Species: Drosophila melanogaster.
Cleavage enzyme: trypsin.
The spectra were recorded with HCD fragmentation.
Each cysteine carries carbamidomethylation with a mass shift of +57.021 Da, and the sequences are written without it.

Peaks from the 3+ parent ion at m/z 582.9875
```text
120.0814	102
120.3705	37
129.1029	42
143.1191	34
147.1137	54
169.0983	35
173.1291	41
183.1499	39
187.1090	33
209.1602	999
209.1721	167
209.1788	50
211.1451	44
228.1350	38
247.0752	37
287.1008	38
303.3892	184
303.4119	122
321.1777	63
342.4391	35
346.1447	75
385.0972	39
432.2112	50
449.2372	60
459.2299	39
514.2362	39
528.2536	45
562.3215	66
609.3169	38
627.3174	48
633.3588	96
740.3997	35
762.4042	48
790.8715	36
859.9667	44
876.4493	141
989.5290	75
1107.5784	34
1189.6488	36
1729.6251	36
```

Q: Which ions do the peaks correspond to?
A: y1 147.1137, y3 321.1777, y4 449.2372, y5 562.3215, y6 633.3588, y7 762.4042, y8 876.4493, y9 989.5290, y11 1189.6488, b3 346.1447, y1-H2O 129.1029, y4-NH3 432.2112, b6-H2O 627.3174, b7-H2O 740.3997, a2 187.1090, int DMVL 459.2299

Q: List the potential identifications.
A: VDMVLSILNEAIQSSK (high, 99%)

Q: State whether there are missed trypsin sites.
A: No site was missed.

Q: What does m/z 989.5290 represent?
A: The signal at m/z 989.5290 corresponds to y9, namely the last 9 residues (LNEAIQSSK), charge 1+.

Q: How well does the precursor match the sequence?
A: The theoretical value, m/z 582.9817, yields a relative error of +9.9 ppm.

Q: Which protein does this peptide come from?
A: Alanine--glyoxylate aminotransferase (Agxt, Q9W3Z3), residues 369 to 384.